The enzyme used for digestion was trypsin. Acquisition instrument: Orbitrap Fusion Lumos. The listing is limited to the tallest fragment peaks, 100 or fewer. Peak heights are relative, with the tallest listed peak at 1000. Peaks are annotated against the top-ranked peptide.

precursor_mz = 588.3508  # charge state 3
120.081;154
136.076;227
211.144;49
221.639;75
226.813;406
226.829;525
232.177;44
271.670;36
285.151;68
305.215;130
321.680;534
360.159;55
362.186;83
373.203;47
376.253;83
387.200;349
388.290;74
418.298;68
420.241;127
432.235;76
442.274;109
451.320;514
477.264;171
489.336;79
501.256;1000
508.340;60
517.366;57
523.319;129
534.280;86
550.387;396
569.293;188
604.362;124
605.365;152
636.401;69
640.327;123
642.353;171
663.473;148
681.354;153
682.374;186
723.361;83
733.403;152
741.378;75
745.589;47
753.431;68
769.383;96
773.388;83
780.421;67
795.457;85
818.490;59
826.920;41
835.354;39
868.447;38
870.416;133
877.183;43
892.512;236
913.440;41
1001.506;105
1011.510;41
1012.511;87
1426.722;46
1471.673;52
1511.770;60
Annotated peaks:
451.320 → y1+
550.387 → y2+
663.473 → y3+
442.274 → b1+
221.639 → b1++
642.353 → b3+
321.680 → b3++
773.388 → b4+
387.200 → b4++
1001.506 → b6+
501.256 → b6++
360.159 → int(MLD)
305.215 → tag ion
Sequences that fit:
1) (tmtpro)-HAEMLDVIVK(tmtpro)	near certain, 99%
Formula: C67[13C]14H137N15[15N]4O21S; Mass error: -0.1 ppm; Intensity explained: 41%; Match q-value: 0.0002